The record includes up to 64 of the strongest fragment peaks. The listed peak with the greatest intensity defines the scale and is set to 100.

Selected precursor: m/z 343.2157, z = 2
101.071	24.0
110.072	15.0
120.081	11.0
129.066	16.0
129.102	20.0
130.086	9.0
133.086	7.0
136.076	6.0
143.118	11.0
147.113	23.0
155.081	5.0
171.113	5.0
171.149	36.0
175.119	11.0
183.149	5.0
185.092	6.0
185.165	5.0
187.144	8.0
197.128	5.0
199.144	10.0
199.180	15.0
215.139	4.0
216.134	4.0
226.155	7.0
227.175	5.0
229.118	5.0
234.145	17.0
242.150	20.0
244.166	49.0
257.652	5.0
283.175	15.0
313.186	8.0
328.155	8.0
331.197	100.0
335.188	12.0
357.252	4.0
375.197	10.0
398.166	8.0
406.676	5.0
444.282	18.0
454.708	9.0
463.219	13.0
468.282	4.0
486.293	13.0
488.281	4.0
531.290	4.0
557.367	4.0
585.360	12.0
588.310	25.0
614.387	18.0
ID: AGLIPSK
Confidence: 99%
Mods: none | Calculated mass: 684.4170 Da | Mass error: -0.3 ppm | Bond coverage: 6 of 6 | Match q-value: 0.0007 | Precursor neutral mass: 684.417 Da | Stretches of unproven order: none
What each peak is:
mz,ion
101.071,a2
129.066,b2
129.102,y1-H2O
130.086,y1-NH3
147.113,y1
216.134,y2-H2O
234.145,y2
242.150,b3
313.186,y3-H2O
331.197,y3
444.282,y4
557.367,y5
614.387,y6

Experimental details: The sample was sourced from Mus musculus. Conditions of this sample: material: brain. Proteins were digested with trypsin. MS instrument: Q Exactive.